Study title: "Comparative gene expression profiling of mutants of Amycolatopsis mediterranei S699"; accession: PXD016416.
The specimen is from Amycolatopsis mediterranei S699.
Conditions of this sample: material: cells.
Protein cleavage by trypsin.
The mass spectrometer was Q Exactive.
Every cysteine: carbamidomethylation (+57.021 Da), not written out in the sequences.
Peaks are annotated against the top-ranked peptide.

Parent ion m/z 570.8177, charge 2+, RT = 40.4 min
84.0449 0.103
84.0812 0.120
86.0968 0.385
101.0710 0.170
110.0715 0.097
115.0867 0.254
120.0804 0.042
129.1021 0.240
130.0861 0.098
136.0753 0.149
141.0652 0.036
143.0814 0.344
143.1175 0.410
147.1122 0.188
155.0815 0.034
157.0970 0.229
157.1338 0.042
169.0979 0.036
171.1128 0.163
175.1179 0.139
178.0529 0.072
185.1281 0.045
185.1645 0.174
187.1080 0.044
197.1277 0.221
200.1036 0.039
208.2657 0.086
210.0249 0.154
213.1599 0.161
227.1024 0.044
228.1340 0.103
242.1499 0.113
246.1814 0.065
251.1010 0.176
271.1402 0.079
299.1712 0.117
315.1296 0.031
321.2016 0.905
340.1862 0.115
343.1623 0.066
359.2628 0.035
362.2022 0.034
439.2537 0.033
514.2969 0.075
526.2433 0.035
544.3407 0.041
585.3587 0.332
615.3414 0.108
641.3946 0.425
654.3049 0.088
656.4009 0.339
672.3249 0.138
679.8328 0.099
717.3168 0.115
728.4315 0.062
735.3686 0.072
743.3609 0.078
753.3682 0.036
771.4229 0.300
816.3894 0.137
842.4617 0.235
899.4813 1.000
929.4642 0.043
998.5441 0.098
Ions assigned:
147.1122: y1
246.1814: y2
359.2628: y3
585.3587: y5
656.4009: y6
771.4229: y7
842.4617: y8
899.4813: y9
998.5441: y10
143.0814: b2
242.1499: b3
299.1712: b4
129.1021: y1-H2O
130.0861: y1-NH3
115.0867: a2
228.1340: internal AVG
315.1296: internal GADA
340.1862: internal PEL
343.1623: internal VGAD
439.2537: internal PELV
84.0449: imm E-H2O
84.0812: imm K-NH3
86.0968: imm L/I
Best candidate: AAVGADAPELVK, 99%
Mods: none | Calculated monoisotopic mass: 1139.6186 Da | Precursor mass error: +1.9 ppm | Source protein: Coproporphyrin III ferrochelatase (hemH, A0A9R0NZJ9) | Position in protein: 130-141 | Measured neutral mass: 1139.621 Da | Order not shown by the fragments: P8-E9